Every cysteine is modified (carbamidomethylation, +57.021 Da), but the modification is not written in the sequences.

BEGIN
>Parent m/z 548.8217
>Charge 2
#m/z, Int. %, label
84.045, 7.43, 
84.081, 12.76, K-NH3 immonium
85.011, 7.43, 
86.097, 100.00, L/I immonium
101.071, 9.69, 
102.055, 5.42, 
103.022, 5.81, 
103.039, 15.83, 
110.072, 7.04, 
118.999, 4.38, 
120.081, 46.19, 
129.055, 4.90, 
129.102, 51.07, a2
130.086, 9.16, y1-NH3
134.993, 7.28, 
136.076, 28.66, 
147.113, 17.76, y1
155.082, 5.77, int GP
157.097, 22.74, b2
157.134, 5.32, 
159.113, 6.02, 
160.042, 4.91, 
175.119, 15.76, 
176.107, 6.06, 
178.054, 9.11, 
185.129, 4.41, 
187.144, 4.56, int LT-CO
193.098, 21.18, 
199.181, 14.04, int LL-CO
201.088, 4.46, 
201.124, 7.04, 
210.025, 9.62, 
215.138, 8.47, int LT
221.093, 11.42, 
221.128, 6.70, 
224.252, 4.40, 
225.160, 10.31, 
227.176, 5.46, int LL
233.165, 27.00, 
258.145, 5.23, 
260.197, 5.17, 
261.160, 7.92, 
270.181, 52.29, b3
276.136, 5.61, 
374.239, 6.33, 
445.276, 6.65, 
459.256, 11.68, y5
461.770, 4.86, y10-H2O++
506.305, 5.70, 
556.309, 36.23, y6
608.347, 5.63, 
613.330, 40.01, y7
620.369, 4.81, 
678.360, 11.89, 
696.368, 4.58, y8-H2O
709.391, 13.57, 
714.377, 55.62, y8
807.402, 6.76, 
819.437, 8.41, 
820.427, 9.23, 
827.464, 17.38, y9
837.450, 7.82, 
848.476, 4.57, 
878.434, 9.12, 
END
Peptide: GVLLTGPPGTGK
Match confidence: 0.99
Next best: nothing close
PTMs: none | Elemental formula: C49H85N13O15 | Calculated monoisotopic mass: 1095.6288 Da | Error: +0.0 ppm | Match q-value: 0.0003 | Neutral mass: 1095.629 Da | Order not shown by the fragments: G1-V2, P8-G11

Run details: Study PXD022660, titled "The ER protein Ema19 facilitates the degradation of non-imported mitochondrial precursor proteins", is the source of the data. Species listed for the study: Chlamydomonas reinhardtii and Saccharomyces cerevisiae. Recorded for this sample: material: cell lysate; medium: full medium with 2% glucose; extract: GFP-Trap co-immunoprecipitation, on-bead tryptic digest. Digestion was done with trypsin. These spectra were measured on Q Exactive HF. Charge deconvolution was applied to those fragments whose charge was readable.